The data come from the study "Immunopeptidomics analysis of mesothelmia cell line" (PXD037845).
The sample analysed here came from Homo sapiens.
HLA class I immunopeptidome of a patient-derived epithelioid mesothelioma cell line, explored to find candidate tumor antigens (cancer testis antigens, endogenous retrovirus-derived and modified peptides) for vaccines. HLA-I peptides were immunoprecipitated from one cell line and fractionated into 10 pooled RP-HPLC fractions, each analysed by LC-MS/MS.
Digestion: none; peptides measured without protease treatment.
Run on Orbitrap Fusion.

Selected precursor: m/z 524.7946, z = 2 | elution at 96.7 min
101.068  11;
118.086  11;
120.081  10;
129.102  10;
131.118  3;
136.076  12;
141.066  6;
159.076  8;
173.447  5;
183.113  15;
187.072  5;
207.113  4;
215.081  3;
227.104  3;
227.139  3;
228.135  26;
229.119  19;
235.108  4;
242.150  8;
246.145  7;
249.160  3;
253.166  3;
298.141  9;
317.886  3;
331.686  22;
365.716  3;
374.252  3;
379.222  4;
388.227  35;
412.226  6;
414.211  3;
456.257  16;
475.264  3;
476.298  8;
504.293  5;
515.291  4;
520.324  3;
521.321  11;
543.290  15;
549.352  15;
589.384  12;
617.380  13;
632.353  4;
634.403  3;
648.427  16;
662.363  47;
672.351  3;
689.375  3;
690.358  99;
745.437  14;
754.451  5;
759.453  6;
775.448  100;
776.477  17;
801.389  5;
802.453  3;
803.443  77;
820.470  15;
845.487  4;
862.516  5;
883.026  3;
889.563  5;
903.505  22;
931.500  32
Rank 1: GELRSFLQV (99%)
Modifications: none; Error: +3.2 ppm; Bond coverage: 6 of 8; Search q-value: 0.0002; Protein match: Focal adhesion kinase 1 (PTK2, Q05397); Neutral mass: 1047.575 Da
Matched peaks:
101.068  11 <unknown>;
118.086  11 <y1>;
120.081  10 <F immonium>;
129.102  10 <unknown>;
131.118  3 <unknown>;
136.076  12 <unknown>;
141.066  6 <unknown>;
159.076  8 <a2>;
173.447  5 <unknown>;
183.113  15 <unknown>;
187.072  5 <b2>;
207.113  4 <unknown>;
215.081  3 <unknown>;
227.104  3 <unknown>;
227.139  3 <unknown>;
228.135  26 <y2-H2O>;
229.119  19 <y2-NH3>;
235.108  4 <unknown>;
242.150  8 <unknown>;
246.145  7 <y2>;
249.160  3 <unknown>;
253.166  3 <unknown>;
298.141  9 <unknown>;
317.886  3 <unknown>;
331.686  22 <unknown>;
365.716  3 <unknown>;
374.252  3 <unknown>;
379.222  4 <unknown>;
388.227  35 <unknown>;
412.226  6 <unknown>;
414.211  3 <unknown>;
456.257  16 <b4>;
475.264  3 <unknown>;
476.298  8 <unknown>;
504.293  5 <int LRSF>;
515.291  4 <a5>;
520.324  3 <unknown>;
521.321  11 <unknown>;
543.290  15 <b5>;
549.352  15 <unknown>;
589.384  12 <unknown>;
617.380  13 <unknown>;
632.353  4 <unknown>;
634.403  3 <unknown>;
648.427  16 <unknown>;
662.363  47 <a6>;
672.351  3 <b6-H2O>;
689.375  3 <unknown>;
690.358  99 <b6>;
745.437  14 <unknown>;
754.451  5 <unknown>;
759.453  6 <unknown>;
775.448  100 <a7>;
776.477  17 <unknown>;
801.389  5 <unknown>;
802.453  3 <unknown>;
803.443  77 <b7>;
820.470  15 <unknown>;
845.487  4 <y7-NH3>;
862.516  5 <y7>;
883.026  3 <unknown>;
889.563  5 <unknown>;
903.505  22 <a8>;
931.500  32 <b8>